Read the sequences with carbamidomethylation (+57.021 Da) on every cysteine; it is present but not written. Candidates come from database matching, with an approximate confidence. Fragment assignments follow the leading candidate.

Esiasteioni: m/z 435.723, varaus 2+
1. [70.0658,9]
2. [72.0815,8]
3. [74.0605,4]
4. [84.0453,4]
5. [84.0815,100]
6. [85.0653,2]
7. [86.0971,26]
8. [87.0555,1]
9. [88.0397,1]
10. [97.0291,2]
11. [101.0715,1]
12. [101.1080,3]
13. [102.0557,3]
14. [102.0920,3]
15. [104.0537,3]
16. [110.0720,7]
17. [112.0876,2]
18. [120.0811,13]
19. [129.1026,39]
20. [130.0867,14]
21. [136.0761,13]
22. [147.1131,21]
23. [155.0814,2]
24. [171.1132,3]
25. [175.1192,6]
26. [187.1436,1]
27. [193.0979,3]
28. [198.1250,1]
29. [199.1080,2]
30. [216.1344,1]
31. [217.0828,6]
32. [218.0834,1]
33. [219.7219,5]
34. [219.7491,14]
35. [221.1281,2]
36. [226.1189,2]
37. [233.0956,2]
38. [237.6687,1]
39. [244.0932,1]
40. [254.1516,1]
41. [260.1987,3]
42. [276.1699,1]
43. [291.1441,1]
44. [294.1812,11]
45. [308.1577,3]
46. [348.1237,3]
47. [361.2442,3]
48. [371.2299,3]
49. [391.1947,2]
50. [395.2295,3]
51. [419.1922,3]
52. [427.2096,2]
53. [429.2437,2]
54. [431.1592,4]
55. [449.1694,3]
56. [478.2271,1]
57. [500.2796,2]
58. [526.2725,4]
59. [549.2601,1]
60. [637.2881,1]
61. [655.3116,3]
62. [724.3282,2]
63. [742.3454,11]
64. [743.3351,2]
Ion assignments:
  147.1131 y1
  294.1812 y2
  395.2295 y3
  526.2725 y4
  655.3116 y5
  742.3454 y6
  216.1344 b2
  724.3282 b6
  129.1026 y1-H2O
  130.0867 y1-NH3
  276.1699 y2-H2O
  198.1250 b2-H2O
  199.1080 b2-NH3
  101.1080 a1
  427.2096 precursor-NH3^2
  348.1237 internal-SEM
  449.1694 internal-SEMT
  74.0605 immonium T
  84.0453 immonium E-H2O
  84.0815 immonium K-NH3
  102.0557 immonium E
  104.0537 immonium M
  120.0811 immonium F
Interpretation: KSEMTFK
Assignment confidence: 99%
Matched intensity: 62% | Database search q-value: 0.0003 | Protein's organism: Plasmodium falciparum | Residues the ladder does not order: none

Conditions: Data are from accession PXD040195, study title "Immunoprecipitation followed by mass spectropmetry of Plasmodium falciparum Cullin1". The sample under study is from Plasmodium falciparum 3D7. The sample: material: parasite lysate (asexual erythrocytic stages); genotype: GFP-expressing control; treatment: GFP-Trap immunoprecipitation; time: asynchronous culture; medium: RPMI 1640-albumax with human erythrocytes; extract: GFP-Trap eluate, in-gel tryptic digest. Digestion protease: trypsin. Peptides were fragmented with HCD and the spectra were recorded on Q Exactive HF.